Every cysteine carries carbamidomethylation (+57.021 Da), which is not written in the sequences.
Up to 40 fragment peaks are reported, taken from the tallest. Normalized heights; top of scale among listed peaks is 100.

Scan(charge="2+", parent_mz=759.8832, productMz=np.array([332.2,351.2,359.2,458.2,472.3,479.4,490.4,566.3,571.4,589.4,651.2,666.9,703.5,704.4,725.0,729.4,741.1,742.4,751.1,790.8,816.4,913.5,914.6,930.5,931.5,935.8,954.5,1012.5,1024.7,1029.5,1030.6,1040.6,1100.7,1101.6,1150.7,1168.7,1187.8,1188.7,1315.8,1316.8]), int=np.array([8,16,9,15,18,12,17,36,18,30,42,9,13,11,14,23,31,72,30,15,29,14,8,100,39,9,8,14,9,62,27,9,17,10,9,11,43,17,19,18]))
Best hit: AFLSAVNSYSQFGK (confidence 99%)
Mods: none | Theoretical neutral mass: 1517.7514 Da | Mass error: +0.3 ppm | Matched intensity: 78% | Bond coverage: 11 of 13 | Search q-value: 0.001 | Neutral mass: 1517.752 Da | Order not shown by the fragments: A1-F2, G13-K14
Marked peaks: 332.2 (b3); 351.2 (y3); 472.3 (b5-H2O); 479.4 (y4); 490.4 (b5); 566.3 (y5); 571.4 (b6-H2O); 589.4 (b6); 651.2 (y12(2+)); 703.5 (b7); 729.4 (y6); 751.1 (precursor-H2O(2+)); 816.4 (y7); 913.5 (y8-NH3); 914.6 (y8-NH3+i); 930.5 (y8); 931.5 (y8+i); 1012.5 (y9-NH3); 1029.5 (y9); 1030.6 (y9+i); 1040.6 (b10); 1100.7 (y10); 1101.6 (y10+i); 1150.7 (b11-H2O); 1168.7 (b11); 1187.8 (y11); 1188.7 (y11+i); 1315.8 (b12); 1316.8 (b12+i)

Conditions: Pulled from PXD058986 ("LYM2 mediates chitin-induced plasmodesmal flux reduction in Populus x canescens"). The sample analysed here came from Populus tremula x Populus alba. Recorded for this sample: strain: INRA 717-1B4; material: leaf; extract: chitin bead affinity pull-down, SDS-PAGE gel slice in-gel tryptic digest. Enzymatic digestion was performed using trypsin. Instrument = LTQ Orbitrap Velos. Low-resolution MS/MS; allow 0.5 m/z on fragment masses.